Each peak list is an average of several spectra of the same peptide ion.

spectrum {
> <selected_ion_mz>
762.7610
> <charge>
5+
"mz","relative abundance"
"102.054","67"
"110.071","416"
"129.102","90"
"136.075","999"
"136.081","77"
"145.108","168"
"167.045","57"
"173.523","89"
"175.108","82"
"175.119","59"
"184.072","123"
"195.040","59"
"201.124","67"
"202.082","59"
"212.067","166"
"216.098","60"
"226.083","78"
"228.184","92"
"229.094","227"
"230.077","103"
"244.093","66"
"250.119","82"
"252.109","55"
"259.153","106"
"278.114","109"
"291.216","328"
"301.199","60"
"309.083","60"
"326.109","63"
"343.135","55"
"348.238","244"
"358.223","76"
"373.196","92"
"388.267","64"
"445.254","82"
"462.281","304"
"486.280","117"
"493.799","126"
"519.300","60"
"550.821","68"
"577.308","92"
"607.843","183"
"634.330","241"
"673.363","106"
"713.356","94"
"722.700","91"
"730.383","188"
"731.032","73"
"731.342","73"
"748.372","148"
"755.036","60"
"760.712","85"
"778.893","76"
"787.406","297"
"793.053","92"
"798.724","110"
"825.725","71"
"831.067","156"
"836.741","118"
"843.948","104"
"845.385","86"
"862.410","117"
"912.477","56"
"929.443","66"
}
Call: [iTRAQ4plex]-NNIIK[iTRAQ4plex]DNNMNNIHNNNNNNYNYNNGDNGK[iTRAQ4plex]
Estimated confidence: firm
Mods: an iTRAQ 4-plex tag on the N-terminus, an iTRAQ 4-plex tag on K5 and an iTRAQ 4-plex tag on K29 | Calculated monoisotopic mass: 3808.7686 Da | Explained intensity: 73% | Bond coverage: 22 of 28
Peak annotations: 136.075 -> imm. Y; 110.071 -> imm. H; 291.216 -> y1; 462.281 -> y3; 787.406 -> b11++; 348.238 -> y2; 634.330 -> y5; 229.094 -> internal-NN; 730.383 -> b10++; 607.843 -> b8++; 145.108 -> whole tag; 748.372 -> y6; 493.799 -> b6++; 836.741 -> b19+++; 486.280 -> b3; 862.410 -> y7; 798.724 -> b18+++; 278.114 -> internal-NY; 259.153 -> b1; 673.363 -> b9++; 843.948 -> b12++; 230.077 -> internal-DN; 577.308 -> y4; 373.196 -> b2; 722.700 -> b16+++; 845.385 -> y7-NH3; 760.712 -> b17+++; 445.254 -> y3-NH3; 250.119 -> internal-NY-CO; 778.893 -> b11-NH3++; 731.342 -> y6-NH3; 550.821 -> b7++; 202.082 -> internal-DN-CO; 912.477 -> b13++; 343.135 -> internal-NNN; 252.109 -> internal-HN

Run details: The sample was sourced from Plasmodium falciparum. The spectra were recorded with HCD fragmentation.